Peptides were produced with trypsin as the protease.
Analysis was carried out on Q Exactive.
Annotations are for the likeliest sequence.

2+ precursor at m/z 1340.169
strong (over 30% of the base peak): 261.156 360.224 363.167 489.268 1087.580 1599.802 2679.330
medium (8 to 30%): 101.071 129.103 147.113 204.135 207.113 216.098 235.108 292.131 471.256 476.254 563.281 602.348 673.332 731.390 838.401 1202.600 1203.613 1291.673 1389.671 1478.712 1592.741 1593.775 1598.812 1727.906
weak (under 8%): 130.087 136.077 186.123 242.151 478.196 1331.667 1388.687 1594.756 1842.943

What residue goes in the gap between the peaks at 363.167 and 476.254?
The distance between the peaks is 113.087, which fits the residue mass of leucine or isoleucine (L/I), 113.084.

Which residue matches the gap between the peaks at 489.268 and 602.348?
Measured gap 113.080 versus residue mass 113.084: a match to leucine or isoleucine (L/I).

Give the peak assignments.
147.113 = y1, 204.135 = y2, 261.156 = y3, 360.224 = y4, 489.268 = y5, 602.348 = y6, 731.390 = y7, 1087.580 = y10, 1202.600 = y11, 1331.667 = y12, 1388.687 = y13, 1598.812 = y15, 235.108 = b2, 363.167 = b3, 476.254 = b4, 563.281 = b5, 838.401 = b7, 1291.673 = b11, 1592.741 = b14, 129.103 = y1-18, 130.087 = y1-17, 186.123 = y2-18, 471.256 = y5-18, 673.332 = b6-18, 207.113 = a2, 2679.330 = precursor, 216.098 = internal-SQ, 242.151 = internal-QI, 292.131 = internal-YQ, 478.196 = internal-SQFD, 101.071 = immonium Q, 136.077 = immonium Y, 1203.613 = y11 13C

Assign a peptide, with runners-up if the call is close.
AYQISQFDKPIGEN(+0.98)GWIEIEVGGK - 0.98

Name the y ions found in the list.
y1, y2, y3, y4, y5, y6, y7, y10, y11, y12, y13 and y15.

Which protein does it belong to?
Aspartyl/glutamyl-tRNA(Asn/Gln) amidotransferase subunit B (gatB, O30509), residues 89 to 112.